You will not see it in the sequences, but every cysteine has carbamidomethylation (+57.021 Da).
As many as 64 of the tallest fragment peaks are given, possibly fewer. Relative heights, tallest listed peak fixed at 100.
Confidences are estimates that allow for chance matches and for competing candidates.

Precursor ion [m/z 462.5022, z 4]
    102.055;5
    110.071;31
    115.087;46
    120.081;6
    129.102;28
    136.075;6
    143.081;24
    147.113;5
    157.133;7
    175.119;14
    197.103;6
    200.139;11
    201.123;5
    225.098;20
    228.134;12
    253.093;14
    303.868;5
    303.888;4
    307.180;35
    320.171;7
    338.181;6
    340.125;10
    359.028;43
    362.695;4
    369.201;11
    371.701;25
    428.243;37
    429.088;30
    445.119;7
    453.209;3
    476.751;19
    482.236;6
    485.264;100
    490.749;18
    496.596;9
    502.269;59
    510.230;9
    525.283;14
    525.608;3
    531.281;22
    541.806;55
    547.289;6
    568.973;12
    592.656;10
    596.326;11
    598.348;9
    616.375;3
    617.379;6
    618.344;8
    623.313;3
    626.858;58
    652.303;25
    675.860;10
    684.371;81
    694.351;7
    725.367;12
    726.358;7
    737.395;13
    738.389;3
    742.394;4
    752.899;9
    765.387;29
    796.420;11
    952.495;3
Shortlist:
  AALSHDGILNLEAPRGGR	very high
Modifications: none
Precursor error: -0.7 ppm
Intensity explained: 79%
Bond coverage: 13 of 17
Protein match: Heat shock protein beta-2 (HSPB2, Q16082)
Order taken from the database: A13-G17
What each peak is:
y9²⁺: 485.264
y13²⁺: 684.371
y14³⁺: 502.269
y12²⁺: 626.858
y10²⁺: 541.806
a2: 115.087
y8²⁺: 428.243
y6²⁺: 307.180
imm H: 110.071
b8: 765.387
b7: 652.303
y7²⁺: 371.701
b2: 143.081
y15³⁺: 531.281
int SH: 225.098
y9-NH3²⁺: 476.751
int HD: 253.093
y5-NH3: 525.283
y1: 175.119
a8: 737.395
y16³⁺: 568.973
y7-NH3: 725.367
int LN: 228.134
y6-NH3: 596.326
y15²⁺: 796.420
int LN-CO: 200.139
y13-NH3²⁺: 675.860
y17³⁺: 592.656
int SHD: 340.125
y11²⁺: 598.348
y14²⁺: 752.899
y12-NH3²⁺: 618.344
int LSH-H2O: 320.171
int LSH: 338.181
int SH-CO: 197.103
imm E: 102.055
int LS: 201.123
y7-H2O²⁺: 362.695
y7: 742.394
int LSHD: 453.209
y9-NH3: 952.495

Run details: Sample: Homo sapiens. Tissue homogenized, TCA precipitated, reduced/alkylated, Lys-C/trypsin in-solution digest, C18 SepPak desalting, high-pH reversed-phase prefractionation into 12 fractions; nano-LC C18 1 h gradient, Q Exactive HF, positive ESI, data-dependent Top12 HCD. Recorded for this sample: material: right atrium biopsy; clinical group: mitral valve regurgitation; fraction: 9. Cleaved with trypsin. The data were collected using HCD fragmentation.